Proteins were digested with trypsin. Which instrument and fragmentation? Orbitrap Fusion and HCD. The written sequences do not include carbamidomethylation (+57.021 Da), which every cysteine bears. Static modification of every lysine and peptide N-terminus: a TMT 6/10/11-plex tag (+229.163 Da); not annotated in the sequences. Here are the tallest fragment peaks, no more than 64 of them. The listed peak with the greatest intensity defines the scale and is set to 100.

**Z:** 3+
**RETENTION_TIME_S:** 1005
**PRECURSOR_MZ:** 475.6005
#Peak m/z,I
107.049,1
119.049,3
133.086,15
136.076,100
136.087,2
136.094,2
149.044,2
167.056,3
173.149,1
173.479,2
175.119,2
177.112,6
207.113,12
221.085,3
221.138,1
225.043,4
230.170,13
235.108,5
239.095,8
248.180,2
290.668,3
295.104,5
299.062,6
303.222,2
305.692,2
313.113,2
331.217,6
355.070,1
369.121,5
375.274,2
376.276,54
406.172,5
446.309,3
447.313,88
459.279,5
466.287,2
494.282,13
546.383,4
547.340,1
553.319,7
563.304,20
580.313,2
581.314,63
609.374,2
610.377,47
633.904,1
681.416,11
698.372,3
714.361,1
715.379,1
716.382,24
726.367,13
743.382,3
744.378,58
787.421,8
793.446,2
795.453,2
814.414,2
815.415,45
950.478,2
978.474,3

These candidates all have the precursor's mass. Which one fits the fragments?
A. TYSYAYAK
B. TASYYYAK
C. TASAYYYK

A, namely TYSYAYAK.

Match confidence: 0.99
Peak assignments: imm Y 136.076, y2 447.313, b3 581.314, b4 744.378, y1 376.276, y3 610.377, b5 815.415, a4 716.382, b3-H2O 563.304, tag ion 230.170, b2 494.282, b4-H2O 726.367, internal YA-CO 207.113, y4 681.416, a5 787.421, a3 553.319, b1 331.217, internal YA 235.108, b6 978.474, a2 466.287, y3++ 305.692, a6 950.478, a1 303.222